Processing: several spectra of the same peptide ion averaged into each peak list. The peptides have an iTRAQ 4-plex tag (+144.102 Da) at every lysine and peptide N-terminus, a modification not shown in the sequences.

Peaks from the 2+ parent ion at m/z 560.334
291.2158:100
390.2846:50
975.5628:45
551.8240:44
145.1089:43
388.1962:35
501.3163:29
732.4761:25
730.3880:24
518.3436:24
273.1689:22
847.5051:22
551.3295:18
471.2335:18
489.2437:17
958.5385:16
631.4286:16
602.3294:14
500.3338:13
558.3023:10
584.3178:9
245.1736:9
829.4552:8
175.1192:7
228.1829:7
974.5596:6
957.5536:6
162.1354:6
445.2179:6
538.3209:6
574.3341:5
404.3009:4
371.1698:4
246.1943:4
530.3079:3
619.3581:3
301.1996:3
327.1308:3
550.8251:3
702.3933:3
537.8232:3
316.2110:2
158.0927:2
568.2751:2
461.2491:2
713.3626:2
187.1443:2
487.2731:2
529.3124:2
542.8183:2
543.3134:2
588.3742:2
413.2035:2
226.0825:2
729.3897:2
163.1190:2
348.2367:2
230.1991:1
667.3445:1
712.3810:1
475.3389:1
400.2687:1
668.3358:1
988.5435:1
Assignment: QDTIQVK 0.99
PTMs: only the fixed ones; Chemical formula: C43[13C]6H86N12[15N]2O15; Matched intensity: 76%; Bond coverage: 6 of 6; Taxon: Plasmodium falciparum
Peak annotations:
291.2158	y(1)
390.2846	y(2)
518.3436	y(3)
631.4286	y(4)
732.4761	y(5)
847.5051	y(6)
273.1689	b(1)
388.1962	b(2)
489.2437	b(3)
602.3294	b(4)
730.3880	b(5)
829.4552	b(6)
500.3338	y(3)-H2O
501.3163	y(3)-NH3
371.1698	b(2)-NH3
471.2335	b(3)-H2O
584.3178	b(4)-H2O
712.3810	b(5)-H2O
713.3626	b(5)-NH3
245.1736	a(1)
461.2491	a(3)
574.3341	a(4)
702.3933	a(5)
551.3295	p-H2O++
551.8240	p-NH3++
145.1089	whole tag

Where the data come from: Sample organism: Plasmodium falciparum. The spectra were recorded with HCD fragmentation.